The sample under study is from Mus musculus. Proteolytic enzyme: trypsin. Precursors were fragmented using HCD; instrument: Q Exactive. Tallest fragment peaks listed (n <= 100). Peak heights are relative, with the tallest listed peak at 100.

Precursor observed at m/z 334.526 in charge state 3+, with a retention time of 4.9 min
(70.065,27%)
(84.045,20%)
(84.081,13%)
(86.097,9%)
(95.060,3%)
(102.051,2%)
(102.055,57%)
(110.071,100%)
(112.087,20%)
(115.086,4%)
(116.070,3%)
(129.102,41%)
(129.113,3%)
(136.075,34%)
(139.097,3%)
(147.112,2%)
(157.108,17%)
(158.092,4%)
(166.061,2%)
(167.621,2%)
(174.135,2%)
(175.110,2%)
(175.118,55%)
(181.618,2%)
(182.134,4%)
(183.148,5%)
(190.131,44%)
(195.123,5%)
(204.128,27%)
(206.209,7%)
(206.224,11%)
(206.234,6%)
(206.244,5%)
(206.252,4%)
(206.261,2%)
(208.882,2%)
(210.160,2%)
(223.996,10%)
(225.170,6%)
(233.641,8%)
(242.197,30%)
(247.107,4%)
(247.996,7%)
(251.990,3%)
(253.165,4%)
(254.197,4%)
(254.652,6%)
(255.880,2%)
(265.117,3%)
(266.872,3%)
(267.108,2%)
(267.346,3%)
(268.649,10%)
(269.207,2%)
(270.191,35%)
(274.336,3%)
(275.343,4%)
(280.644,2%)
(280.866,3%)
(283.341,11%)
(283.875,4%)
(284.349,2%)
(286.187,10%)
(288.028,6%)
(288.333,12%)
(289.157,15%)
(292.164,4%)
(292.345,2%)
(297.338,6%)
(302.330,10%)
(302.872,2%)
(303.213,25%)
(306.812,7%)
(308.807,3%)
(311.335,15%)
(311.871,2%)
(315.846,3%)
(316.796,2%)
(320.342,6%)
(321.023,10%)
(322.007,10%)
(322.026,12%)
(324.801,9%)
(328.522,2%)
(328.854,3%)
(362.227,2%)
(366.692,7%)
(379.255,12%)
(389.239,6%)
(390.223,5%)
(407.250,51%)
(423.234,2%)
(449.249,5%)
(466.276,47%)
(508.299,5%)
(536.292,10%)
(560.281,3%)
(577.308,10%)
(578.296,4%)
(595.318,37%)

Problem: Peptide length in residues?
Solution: Length: 7 residues.

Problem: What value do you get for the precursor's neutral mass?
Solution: Result 1000.556 Da; calc: (m/z − 1.00728) × 3.

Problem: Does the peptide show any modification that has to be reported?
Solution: No.

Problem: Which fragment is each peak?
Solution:
- 84.045: imm(E-H2O)
- 84.081: imm(K-NH3)
- 86.097: imm(L/I)
- 102.055: imm(E)
- 110.071: imm(H)
- 112.087: imm(R-NH3)
- 129.113: a1
- 136.075: imm(Y)
- 157.108: y1-H2O
- 158.092: y1-NH3
- 175.118: y1
- 195.123: b3-H2O^2
- 204.128: b3^2
- 233.641: y3^2
- 242.197: a2
- 253.165: b2-NH3
- 267.108: internal-HE
- 268.649: b4^2
- 270.191: b2
- 286.187: y2-NH3
- 289.157: y4-H2O^2
- 292.164: internal-YK
- 303.213: y2
- 328.522: p-H2O^3
- 328.854: p-H2O^3 isotope
- 366.692: y5^2
- 379.255: a3
- 389.239: b3-H2O
- 390.223: b3-NH3
- 407.250: b3
- 423.234: y6^2
- 449.249: y3-NH3
- 466.276: y3
- 508.299: a4
- 536.292: b4
- 577.308: y4-H2O
- 578.296: y4-NH3
- 595.318: y4

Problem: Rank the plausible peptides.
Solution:
1. RIHEYKR - 0.99